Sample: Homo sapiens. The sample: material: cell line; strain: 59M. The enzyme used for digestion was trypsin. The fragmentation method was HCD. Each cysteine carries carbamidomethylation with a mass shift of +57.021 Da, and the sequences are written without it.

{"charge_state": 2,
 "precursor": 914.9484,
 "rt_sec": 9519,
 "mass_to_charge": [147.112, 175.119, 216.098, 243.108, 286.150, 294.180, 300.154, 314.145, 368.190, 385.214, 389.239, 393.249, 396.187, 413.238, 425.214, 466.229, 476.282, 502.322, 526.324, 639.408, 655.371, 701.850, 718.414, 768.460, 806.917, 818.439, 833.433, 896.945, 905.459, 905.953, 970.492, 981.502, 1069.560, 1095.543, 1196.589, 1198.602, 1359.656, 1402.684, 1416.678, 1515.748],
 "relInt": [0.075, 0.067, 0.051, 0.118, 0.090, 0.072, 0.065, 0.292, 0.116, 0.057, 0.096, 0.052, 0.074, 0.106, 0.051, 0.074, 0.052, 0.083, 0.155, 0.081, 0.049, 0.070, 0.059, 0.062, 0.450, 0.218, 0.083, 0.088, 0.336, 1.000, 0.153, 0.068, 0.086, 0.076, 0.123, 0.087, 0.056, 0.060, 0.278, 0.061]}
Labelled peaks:
- y1 +R, 175.119
- y4 +TVT, 476.282
- y6 +EI, 718.414
- y7 +D, 833.433
- y8 +H, 970.492
- y9 +V, 1069.560
- y10 +E, 1198.602
- y12 +GF, 1402.684
- y12^2, 701.850
- y14^2 +PL, 806.917
- b2 +QS, 216.098
- b5-NH3, 466.229
- precursor-H2O^2, 905.459
- precursor-NH3^2, 905.953
Proposed sequence: QSPLGFEVHDEITVTR at M+1 - tentative; Q(+0.98)SPLGFEVHDEITVTR - tentative
Protein: Structural maintenance of chromosomes protein 2 (SMC2, O95347); Protein's organism: Homo sapiens; Observed mass: 1827.882 Da (M+1 peak)
Probably co-isolated: GANAVGYTNYPDNVVFK (2+, m/z 914.95): y1 147.112, b3 243.108, y2 294.180, b4 314.145, y3 393.249, y7 818.439, y8 981.502, y9 1095.543, y10 1196.589, y11 1359.656, y12 1416.678, y13 1515.748